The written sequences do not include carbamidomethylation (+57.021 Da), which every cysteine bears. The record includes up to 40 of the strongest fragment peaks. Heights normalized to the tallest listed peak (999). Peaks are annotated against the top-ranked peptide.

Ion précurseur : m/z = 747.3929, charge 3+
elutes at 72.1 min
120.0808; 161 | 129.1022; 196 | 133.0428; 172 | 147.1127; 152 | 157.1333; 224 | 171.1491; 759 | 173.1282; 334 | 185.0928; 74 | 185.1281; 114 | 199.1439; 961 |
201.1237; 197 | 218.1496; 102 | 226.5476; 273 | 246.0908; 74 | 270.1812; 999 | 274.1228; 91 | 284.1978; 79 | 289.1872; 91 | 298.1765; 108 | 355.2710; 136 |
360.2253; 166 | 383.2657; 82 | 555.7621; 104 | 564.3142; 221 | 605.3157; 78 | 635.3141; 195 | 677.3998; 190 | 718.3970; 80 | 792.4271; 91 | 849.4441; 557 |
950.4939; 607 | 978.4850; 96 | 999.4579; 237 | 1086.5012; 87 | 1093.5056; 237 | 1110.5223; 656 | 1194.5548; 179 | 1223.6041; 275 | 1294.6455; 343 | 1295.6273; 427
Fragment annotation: y5 (635.3141) | y9 (1086.5012) | b2-18 (185.0928) | b3-18 (298.1765) | b5-18^2 (270.1812) | imm F (120.0808)
First choice: TTILKEIANGIAENHPDTFR 0.60
Likely interfering peptide: VVALCTGDLGFAAAK/2 at m/z 746.89, with y1 (147.1127) | b2 (199.1439) | y2 (218.1496) | y3 (289.1872) | y4 (360.2253) | b4 (383.2657) | y6 (564.3142) | y7 (677.3998) | y8 (792.4271) | y9 (849.4441) | y10 (950.4939) | y11 (1110.5223) | y12 (1223.6041) | y13 (1294.6455)

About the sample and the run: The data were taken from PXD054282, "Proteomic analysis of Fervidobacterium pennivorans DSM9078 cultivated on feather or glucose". Sample organism: Fervidobacterium pennivorans DSM 9078. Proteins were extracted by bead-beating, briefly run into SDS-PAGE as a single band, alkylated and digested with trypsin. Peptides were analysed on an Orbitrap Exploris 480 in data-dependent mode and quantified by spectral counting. Recorded for this sample: strain: DSM 9078; genome: CP003260. Peptides were generated by digestion with trypsin. Instrument used: Orbitrap Exploris 480.